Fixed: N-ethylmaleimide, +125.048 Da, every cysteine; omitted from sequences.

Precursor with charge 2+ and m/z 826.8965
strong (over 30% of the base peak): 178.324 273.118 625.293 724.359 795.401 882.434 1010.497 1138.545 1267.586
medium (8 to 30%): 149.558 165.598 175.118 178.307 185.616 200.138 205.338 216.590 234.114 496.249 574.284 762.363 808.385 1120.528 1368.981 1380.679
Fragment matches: 175.118: y1+, 273.118: b3+, 496.249: y4+, 625.293: y5+, 724.359: y6+, 795.401: y7+, 882.434: y8+, 1010.497: y9+, 1120.528: y10-H2O+, 1138.545: y10+, 1267.586: y11+, 1380.679: y12+
Putative IDs:
  ASNLEQQSAVESYAR (prob. 0.99)
Mods: none
Chemical formula: C68H109N21O27
Calculated monoisotopic mass: 1651.7802 Da
Precursor mass error: -1.0 ppm
Matched intensity: 69%
Bond coverage: 10 of 14
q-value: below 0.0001
Order taken from the database: A1-N3, S12-A14

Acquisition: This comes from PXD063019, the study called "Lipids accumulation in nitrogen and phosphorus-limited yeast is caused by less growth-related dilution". The study's record names Yarrowia lipolytica and Rhodotorula toruloides. Sample details: strain: IFO0880; material: cells; method: label-free data-dependent acquisition, Orbitrap Fusion Lumos. The protease here was trypsin. Dissociation method: HCD.